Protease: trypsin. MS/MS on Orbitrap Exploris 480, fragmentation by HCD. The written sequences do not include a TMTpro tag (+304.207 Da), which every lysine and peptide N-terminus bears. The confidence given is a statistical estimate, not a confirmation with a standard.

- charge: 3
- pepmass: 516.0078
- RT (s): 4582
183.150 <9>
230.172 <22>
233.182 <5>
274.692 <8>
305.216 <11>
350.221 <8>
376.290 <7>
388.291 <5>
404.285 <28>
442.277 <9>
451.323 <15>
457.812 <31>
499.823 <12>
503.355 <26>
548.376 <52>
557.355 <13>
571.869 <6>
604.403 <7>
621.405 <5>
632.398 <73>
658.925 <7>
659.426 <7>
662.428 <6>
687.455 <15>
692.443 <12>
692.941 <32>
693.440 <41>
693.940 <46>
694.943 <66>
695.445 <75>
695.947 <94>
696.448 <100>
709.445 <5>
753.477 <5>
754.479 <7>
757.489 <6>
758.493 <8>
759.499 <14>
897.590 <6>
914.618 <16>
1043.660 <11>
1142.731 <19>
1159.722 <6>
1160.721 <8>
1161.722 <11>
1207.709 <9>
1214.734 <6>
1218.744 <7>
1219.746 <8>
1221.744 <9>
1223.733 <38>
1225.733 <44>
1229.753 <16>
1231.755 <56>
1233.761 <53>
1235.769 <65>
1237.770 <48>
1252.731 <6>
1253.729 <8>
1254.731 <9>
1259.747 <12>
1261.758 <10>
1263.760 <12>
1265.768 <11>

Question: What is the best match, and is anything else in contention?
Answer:
1) VVEPIRPK (near certain)

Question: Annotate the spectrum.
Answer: y2 2+ (274.692), whole tag (305.216), a1 (376.290), b1 (404.285), y1 (451.323), y5 2+ (457.812), b6 2+ (499.823), b2 (503.355), y2 (548.376), y7 2+ (571.869), a3 (604.403), b3 (632.398), y3-NH3 (687.455), y5-NH3 (897.590), y5 (914.618), y6 (1043.660), y7 (1142.731)

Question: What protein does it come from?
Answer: 2-aminoethanethiol dioxygenase (Ado, Q6PDY2), residues 211 to 218.

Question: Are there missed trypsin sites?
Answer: No missed sites.